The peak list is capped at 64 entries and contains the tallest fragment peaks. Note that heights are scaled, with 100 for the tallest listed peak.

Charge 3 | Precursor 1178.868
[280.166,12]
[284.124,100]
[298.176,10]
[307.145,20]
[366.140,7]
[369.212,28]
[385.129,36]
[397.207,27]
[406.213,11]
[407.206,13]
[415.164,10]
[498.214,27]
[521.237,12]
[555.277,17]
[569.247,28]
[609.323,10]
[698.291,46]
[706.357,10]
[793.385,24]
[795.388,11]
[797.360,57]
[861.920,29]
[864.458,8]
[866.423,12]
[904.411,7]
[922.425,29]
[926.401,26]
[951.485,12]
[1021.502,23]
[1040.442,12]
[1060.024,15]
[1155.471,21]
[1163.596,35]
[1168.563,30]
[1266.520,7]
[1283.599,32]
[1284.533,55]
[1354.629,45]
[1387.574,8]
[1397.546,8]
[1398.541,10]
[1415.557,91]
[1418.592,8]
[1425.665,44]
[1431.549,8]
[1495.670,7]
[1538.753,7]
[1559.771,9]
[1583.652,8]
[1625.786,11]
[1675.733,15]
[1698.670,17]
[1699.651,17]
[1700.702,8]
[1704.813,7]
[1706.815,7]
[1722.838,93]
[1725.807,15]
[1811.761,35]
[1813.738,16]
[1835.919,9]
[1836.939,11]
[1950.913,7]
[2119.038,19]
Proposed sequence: SHC[Carbamidomethyl]IAEVENDEMPADLPSLAADFVESK[Carboxymethyl]DVC[Carbamidomethyl]K [65%]; alternatively other [35%]
Measured neutral mass: 3533.582 Da
Peaks accounted for: int(PAD) (284.124); b12 (1415.557); b7 (797.360); b11 (1284.533); b6 (698.291); b3 (385.129); b16 (1811.761); int(PSLA) (369.212); b5 (569.247); int(PADL) (397.207); b4 (498.214); b8 (926.401); b10 (1155.471); y2 (307.145); b15 (1698.670); int(PSLAAD) (555.277); int(LPS-H2O) (280.166); y4 (521.237); b9 (1040.442); y3 (406.213); int(LPS) (298.176); b12-NH3 (1398.541); int(MPAD) (415.164); b12-H2O (1397.546); b14 (1583.652); b11-H2O (1266.520); y15-NH3 (1706.815)

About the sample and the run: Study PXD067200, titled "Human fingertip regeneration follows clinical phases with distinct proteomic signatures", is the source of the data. Organism(s): Homo sapiens. Sample conditions: material: wound fluid; clinical group: fingertip amputation wound; treatment: silicone finger cap. Proteins were digested with trypsin. The spectra were recorded on Q Exactive HF.